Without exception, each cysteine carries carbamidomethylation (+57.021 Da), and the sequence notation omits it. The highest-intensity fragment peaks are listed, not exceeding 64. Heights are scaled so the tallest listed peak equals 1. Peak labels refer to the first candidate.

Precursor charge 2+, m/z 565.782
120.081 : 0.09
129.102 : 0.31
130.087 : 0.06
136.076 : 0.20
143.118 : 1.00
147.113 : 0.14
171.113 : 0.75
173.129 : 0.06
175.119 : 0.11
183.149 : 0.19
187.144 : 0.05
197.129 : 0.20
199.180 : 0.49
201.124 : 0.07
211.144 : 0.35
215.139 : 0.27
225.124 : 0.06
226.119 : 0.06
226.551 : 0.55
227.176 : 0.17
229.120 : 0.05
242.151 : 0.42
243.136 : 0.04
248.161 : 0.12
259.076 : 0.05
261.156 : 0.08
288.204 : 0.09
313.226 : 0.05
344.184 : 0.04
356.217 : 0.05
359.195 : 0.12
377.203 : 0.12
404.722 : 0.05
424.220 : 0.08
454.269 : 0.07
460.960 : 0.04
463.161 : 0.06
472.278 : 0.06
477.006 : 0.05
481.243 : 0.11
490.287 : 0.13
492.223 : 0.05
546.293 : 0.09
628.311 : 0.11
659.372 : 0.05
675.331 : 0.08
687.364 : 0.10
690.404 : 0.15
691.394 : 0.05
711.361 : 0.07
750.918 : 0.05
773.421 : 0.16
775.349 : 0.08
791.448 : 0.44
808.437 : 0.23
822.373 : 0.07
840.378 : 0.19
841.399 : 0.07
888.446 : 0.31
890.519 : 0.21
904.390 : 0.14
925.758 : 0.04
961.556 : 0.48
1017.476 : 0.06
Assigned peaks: y1 +K at 147.113 | y2 +N at 261.156 | y3 +Y at 424.220 | y4 +G at 481.243 | y5 +F at 628.311 | y6 +M(ox) at 775.349 | y7 +E at 904.390 | y8 +L at 1017.476 | b2 +LL at 227.176 | b3 +E at 356.217 | y1-18 at 129.102 | y1-17 at 130.087 | a2 at 199.180 | immonium F at 120.081 | immonium Y at 136.076
Top candidate: LLEM(ox)FGYNK
Estimated confidence: 0.99
PTMs: oxidation on M4 | Elemental formula: C52H79N11O15S | Monoisotopic mass: 1129.5478 Da | Intensity explained: 21% | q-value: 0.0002 | Residues whose order the peaks leave open: none

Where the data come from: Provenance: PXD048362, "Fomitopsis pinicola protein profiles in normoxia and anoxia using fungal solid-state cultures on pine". In terms of species, the sample is from Fomitopsis pinicola. Peptides were produced with trypsin as the protease. Acquisition was done on Orbitrap Exploris 480.